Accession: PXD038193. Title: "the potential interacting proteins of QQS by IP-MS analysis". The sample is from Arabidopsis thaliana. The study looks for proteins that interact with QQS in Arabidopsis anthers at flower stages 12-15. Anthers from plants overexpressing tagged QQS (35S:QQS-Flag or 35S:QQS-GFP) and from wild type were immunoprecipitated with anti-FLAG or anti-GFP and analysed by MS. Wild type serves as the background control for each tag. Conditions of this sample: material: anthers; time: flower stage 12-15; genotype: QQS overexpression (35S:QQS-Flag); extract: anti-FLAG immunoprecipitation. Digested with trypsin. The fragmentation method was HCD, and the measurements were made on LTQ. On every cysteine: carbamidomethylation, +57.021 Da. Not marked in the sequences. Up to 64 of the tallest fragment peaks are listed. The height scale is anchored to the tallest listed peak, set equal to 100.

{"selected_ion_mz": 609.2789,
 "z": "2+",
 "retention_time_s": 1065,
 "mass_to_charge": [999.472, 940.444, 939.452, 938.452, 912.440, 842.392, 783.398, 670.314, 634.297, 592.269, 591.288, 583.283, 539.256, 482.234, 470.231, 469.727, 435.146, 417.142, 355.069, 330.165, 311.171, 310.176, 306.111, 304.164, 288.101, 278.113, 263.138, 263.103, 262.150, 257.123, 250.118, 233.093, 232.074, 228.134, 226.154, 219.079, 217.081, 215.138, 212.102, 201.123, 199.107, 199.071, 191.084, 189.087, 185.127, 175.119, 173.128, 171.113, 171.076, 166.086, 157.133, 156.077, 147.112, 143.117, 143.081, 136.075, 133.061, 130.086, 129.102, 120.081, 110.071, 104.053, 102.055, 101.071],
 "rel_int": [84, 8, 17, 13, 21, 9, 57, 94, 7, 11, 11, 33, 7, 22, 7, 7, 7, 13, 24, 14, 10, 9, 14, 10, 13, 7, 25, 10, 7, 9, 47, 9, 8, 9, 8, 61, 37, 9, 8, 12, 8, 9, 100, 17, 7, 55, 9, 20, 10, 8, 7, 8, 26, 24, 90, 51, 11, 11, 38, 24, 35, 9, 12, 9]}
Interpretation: SMSELSTGYSR
Reliability: 99%
Elemental formula: C49H80N14O20S | Theoretical neutral mass: 1216.5394 Da | Error: +3.2 ppm | Matched intensity: 55% | Cleavages seen: 8 of 10 | Protein's organism: Arabidopsis thaliana | Measured neutral mass: 1216.543 Da | Residues whose order the peaks leave open: S1-M2, G8-Y9
Interpreted peaks: {"175.119": "y1 +R", "262.150": "y2 +S", "482.234": "y4 +GY", "583.283": "y5 +T", "670.314": "y6 +S", "783.398": "y7 +L", "912.440": "y8 +E", "999.472": "y9 +S", "219.079": "b2 +SM", "306.111": "b3 +S", "288.101": "b3-H2O", "417.142": "b4-H2O", "191.084": "a2", "278.113": "a3", "171.076": "int(ST-H2O)", "173.128": "int(LS-CO)", "189.087": "int(ST)", "199.071": "int(SE-H2O)", "201.123": "int(LS)", "217.081": "int(SE)", "330.165": "int(SEL)", "102.055": "imm(E)", "104.053": "imm(M)", "136.075": "imm(Y)"}